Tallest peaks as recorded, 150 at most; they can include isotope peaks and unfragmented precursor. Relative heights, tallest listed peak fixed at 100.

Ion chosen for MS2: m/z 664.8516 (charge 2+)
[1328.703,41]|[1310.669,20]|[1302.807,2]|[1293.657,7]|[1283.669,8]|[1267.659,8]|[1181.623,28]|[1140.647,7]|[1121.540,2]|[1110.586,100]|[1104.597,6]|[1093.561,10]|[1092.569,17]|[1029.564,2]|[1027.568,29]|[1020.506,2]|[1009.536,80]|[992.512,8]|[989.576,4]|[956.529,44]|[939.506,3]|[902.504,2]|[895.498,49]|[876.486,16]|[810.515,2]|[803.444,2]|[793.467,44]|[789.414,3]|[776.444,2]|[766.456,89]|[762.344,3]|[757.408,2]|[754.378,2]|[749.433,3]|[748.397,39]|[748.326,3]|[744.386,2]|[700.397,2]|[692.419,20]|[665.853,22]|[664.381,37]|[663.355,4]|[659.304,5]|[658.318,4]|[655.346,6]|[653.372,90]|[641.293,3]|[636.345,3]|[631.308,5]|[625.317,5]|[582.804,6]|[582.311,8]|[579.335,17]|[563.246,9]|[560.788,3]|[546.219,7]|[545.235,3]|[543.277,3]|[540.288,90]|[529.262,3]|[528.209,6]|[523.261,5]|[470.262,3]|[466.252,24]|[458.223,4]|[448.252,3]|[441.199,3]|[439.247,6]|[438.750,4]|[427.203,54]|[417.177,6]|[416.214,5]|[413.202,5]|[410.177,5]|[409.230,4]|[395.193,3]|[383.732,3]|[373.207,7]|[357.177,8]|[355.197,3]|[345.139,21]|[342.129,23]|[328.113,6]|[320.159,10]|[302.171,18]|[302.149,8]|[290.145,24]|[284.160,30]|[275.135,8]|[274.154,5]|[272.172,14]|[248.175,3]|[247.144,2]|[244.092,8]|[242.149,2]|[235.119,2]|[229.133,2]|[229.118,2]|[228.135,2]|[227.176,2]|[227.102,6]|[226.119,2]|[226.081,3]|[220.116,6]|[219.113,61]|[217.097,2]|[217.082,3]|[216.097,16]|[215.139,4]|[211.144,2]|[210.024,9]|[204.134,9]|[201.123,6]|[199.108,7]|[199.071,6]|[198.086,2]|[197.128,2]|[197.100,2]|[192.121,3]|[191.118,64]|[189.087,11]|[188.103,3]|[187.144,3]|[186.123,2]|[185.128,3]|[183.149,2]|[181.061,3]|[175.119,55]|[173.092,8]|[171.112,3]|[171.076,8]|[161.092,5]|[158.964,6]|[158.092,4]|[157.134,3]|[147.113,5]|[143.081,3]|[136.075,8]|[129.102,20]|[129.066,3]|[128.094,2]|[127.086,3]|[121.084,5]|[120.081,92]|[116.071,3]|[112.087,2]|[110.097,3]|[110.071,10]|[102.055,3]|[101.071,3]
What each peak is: y1 +R = 175.119, y2 +D = 290.145, y3 +H = 427.203, y4 +L = 540.288, y5 +L = 653.372, y6 +L = 766.456, y6^2+ = 383.732, y7 +E = 895.498, y7^2+ = 448.252, y8 +N = 1009.536, y9 +T = 1110.586, y10 +A = 1181.623, b2 +FA = 219.113, b3 +T = 320.159, b5 +NE = 563.246, b7 +LL = 789.414, b8 +L = 902.504, y1-17 = 158.092, y3-17 = 410.177, y4-17 = 523.261, y5-17 = 636.345, y6-17 = 749.433, y7-18^2+ = 439.247, y8-17 = 992.512, y9-18 = 1092.569, y10-18^2+ = 582.311, y10-17^2+ = 582.804, b3-18 = 302.149, b4-17 = 417.177, b5-18 = 545.235, b5-17 = 546.219, b6-18 = 658.318, b6-17 = 659.304, a2 = 191.118, internal AT = 173.092, internal TN-28 = 188.103, internal TN-18 = 198.086, internal TN = 216.097, internal NE-18 = 226.081, internal LL = 227.176, internal NE = 244.092, internal TNE = 345.139, internal NEL = 357.177, internal TNEL = 458.223, internal NELL = 470.262, immonium E = 102.055, immonium H = 110.071, immonium R-17 = 112.087, immonium F = 120.081, immonium F iso1 = 121.084, a2 iso1 = 192.121, b2 iso1 = 220.116
Candidate peptides: {"FATNELLLHDR": "almost certain, 99%"}
Modifications: none | Chemical formula: C59H93N17O18 | Theoretical neutral mass: 1327.6884 Da | Error: +0.1 ppm | Share of listed intensity explained: 58% | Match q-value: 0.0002 | Source protein: Putative S-layer domain protein (NCAV_1577, A0A2K5ASX3)

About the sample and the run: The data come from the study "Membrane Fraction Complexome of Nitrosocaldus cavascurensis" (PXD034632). The sample material stems from Candidatus Nitrosocaldus cavascurensis. The sample: material: cell membrane fraction; medium: freshwater medium with 1 mM ammonium chloride and 1 mM pyruvate; setting: bioreactor batch culture at 68 °C, pH 7.0; extract: n-dodecyl-beta-D-maltoside solubilized membrane proteins, blue-native PAGE gel bands. The digesting enzyme was trypsin. What were the spectra measured on? Q Exactive HF. Multiply charged fragments may be listed at their singly charged m/z, since the data were charge-deconvoluted.